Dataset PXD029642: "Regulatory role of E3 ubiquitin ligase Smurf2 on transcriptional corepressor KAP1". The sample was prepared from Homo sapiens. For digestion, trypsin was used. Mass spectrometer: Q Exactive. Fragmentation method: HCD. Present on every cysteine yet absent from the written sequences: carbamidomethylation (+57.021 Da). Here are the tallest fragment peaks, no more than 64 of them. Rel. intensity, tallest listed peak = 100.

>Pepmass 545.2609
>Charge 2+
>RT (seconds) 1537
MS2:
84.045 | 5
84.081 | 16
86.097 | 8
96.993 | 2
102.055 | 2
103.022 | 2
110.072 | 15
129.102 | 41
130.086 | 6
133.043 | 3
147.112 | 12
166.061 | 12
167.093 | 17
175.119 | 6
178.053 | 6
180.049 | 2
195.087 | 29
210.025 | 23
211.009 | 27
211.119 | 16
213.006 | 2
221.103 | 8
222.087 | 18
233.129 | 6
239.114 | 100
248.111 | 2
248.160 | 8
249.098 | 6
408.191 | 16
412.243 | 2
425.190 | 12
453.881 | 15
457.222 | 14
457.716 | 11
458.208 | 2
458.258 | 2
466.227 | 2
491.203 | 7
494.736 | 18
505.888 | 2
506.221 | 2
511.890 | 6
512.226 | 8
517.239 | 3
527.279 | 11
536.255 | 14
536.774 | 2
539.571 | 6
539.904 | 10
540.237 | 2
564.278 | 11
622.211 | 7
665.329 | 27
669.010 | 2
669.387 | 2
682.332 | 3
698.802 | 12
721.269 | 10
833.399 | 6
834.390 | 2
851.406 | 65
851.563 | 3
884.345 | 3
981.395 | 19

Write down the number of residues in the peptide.
The peptide has 9 residues.

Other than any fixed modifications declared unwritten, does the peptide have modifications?
None to report.

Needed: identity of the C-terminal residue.
Lysine [K].

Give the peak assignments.
ion	m/z
Imm-K-NH3	84.081
Imm-H	110.072
y1-H2O	129.102
y1-NH3	130.086
Imm-C(cam)	133.043
y1	147.112
a2	211.119
b2-H2O	221.103
b2	239.114
y2	248.160
y3	408.191
b3	425.190
y8(2+)	494.736
parent-H2O(2+)	536.255
y5	564.278
y6	665.329
b6	682.332
y7-H2O	833.399
y7	851.406

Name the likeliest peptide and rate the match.
THWTGVCTK
Conf.: almost certain
Could also be: none found

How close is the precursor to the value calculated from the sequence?
The m/z calculates to 545.2609, so the error is -0.1 ppm.

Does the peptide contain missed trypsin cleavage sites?
It has none.